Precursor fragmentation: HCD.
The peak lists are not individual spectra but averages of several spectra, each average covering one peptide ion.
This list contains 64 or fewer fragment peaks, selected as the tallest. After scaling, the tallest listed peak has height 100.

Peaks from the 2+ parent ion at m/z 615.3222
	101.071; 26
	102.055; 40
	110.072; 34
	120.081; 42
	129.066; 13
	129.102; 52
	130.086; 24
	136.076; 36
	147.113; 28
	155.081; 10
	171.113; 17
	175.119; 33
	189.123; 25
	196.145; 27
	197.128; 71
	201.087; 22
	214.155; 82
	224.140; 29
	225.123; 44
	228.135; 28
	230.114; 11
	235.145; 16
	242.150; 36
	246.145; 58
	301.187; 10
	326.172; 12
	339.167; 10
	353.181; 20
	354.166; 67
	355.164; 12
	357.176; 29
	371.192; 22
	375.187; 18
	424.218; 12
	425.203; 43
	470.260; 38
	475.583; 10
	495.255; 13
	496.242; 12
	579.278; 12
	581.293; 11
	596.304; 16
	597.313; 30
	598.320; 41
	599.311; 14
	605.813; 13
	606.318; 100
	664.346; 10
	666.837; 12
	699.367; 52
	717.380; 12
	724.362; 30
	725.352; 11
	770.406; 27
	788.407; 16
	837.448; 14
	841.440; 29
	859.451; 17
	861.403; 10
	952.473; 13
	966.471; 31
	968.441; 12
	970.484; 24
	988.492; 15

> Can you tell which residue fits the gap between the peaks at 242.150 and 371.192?
The residue matching the gap of 129.042 is glutamate (E), residue mass 129.043.

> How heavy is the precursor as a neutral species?
Neutral mass = 2 × (m/z − 1.00728) = 1228.630 Da.

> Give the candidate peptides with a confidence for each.
QLEAATQLEGK[Acetyl] - firm

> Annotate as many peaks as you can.
- 606.318: precursor-H2O^2
- 214.155: a_2
- 354.166: b_3-NH3
- 246.145: y_2
- 699.367: y_6-H2O
- 225.123: b_2-NH3
- 425.203: b_4-NH3
- 598.320: y_5-H2O
- 102.055: immonium E
- 470.260: y_4-H2O
- 242.150: b_2
- 724.362: b_7-H2O
- 224.140: b_2-H2O
- 841.440: y_8-H2O
- 357.176: y_3-H2O
- 228.135: y_2-H2O
- 770.406: y_7-H2O
- 101.071: a_1
- 189.123: y_1
- 970.484: y_9-H2O
- 201.087: EA internal
- 371.192: b_3
- 353.181: b_3-H2O
- 375.187: y_3
- 171.113: y_1-H2O
- 859.451: y_8
- 788.407: y_7
- 596.304: b_6-H2O
- 988.492: y_9
- 837.448: b_8-H2O
- 495.255: b_5-H2O
- 424.218: b_4-H2O
- 717.380: y_6
- 496.242: b_5-NH3
- 355.164: b_3-NH3 iso1
- 725.352: b_7-NH3
- 230.114: TQ internal

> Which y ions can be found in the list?
y1, y2, y3, y6, y7, y8 and y9.